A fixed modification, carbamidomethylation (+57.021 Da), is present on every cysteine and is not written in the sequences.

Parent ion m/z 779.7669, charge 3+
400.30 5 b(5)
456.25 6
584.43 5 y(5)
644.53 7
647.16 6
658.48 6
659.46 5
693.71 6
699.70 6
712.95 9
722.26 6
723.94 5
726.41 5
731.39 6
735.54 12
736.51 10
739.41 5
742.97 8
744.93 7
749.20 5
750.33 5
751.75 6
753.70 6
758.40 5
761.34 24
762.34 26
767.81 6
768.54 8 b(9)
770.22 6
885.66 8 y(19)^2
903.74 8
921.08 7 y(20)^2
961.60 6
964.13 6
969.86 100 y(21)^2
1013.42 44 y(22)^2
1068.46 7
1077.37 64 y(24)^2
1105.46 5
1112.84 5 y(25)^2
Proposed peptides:
* LAGASPATVAAAAAVGSGSKDPLARK, probability 90%
Precursor mass error: -1.0 ppm; Matched intensity: 51%; Bonds covered: 8 of 25; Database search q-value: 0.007; Measured neutral mass: 2336.279 Da

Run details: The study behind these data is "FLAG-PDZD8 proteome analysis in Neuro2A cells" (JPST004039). In terms of species, the sample is from Mus musculus. Experimental condition: strain: Neuro2A; material: cells; extract: anti-FLAG immunoprecipitate. Digestion: trypsin. What were the spectra measured on? LTQ Orbitrap. Fragment m/z values are accurate only to about 0.5.